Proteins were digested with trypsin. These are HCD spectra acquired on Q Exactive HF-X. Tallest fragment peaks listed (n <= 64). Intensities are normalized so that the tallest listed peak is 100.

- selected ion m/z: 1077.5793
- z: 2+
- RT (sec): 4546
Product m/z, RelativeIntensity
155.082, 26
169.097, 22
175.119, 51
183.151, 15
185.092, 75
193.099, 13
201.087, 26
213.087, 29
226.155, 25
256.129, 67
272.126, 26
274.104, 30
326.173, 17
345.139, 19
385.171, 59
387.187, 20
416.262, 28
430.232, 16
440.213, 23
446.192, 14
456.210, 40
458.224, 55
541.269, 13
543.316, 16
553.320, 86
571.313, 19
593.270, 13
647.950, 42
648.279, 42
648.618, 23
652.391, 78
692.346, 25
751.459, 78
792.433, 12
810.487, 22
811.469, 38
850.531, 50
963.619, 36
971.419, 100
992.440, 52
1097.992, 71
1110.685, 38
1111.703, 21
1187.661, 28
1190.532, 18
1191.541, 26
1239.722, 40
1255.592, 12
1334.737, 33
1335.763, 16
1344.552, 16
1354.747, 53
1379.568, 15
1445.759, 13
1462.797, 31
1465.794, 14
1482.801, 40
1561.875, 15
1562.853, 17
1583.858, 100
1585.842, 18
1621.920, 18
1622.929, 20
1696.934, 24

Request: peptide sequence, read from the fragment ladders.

The precursor at m/z 1077.5793, charge 2+, has a neutral mass of 2153.144 Da.

y series, read from the C-terminus, beginning at water plus a proton (19.018):
y1 175.119: +156.101 = R
y3 416.262: +241.143 = a gap (could be L/I + Q, in either order)
y4 553.320: +137.058 = H
y5 652.391: +99.071 = V
y6 751.459: +99.068 = V
y7 850.531: +99.072 = V
y8 963.619: +113.088 = L/I
y9 1110.685: +147.066 = F
y10 1239.722: +129.037 = E
y11 1354.747: +115.025 = D
y12 1482.801: +128.054 = Q
y13 1583.858: +101.057 = T
y14 1696.934: +113.076 = L/I
Gap from the last y ion to MH+: 457.22 = a gap, not read here

b fragments, read from the N-terminus, starting with one proton (1.007):
b ion 458.224: +457.217 = a gap, not read here
b ion 571.313: +113.089 = L/I
b ion 1191.541: +620.228 = a gap, not read here

Reading, N- to C-terminus: (457.217 Da)LTQDEFLVVVH(241.143 Da)R (unresolved stretches are given as masses). Leu and Ile weigh the same, so both are written L.

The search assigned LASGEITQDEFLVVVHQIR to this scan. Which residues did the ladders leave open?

Gap 457.217 -> LASGE (457.217)
Gap 241.143 -> QI (241.143)
Whole peptide: calculated 2153.148 Da, measured 2153.144.

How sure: 0.99
Ion assignments: [(175.12, "y1"), (416.26, "y3"), (553.32, "y4"), (652.39, "y5"), (751.46, "y6"), (850.53, "y7"), (963.62, "y8"), (1110.69, "y9"), (1239.72, "y10"), (1354.75, "y11"), (1482.80, "y12"), (1583.86, "y13"), (792.43, "y13^2"), (1696.93, "y14"), (458.22, "b5"), (571.31, "b6"), (1191.54, "b11"), (1465.79, "y12-17"), (440.21, "b5-18"), (430.23, "a5"), (543.32, "a6"), (274.10, "int. SGE"), (345.14, "int. TQD"), (387.19, "int. SGEI")]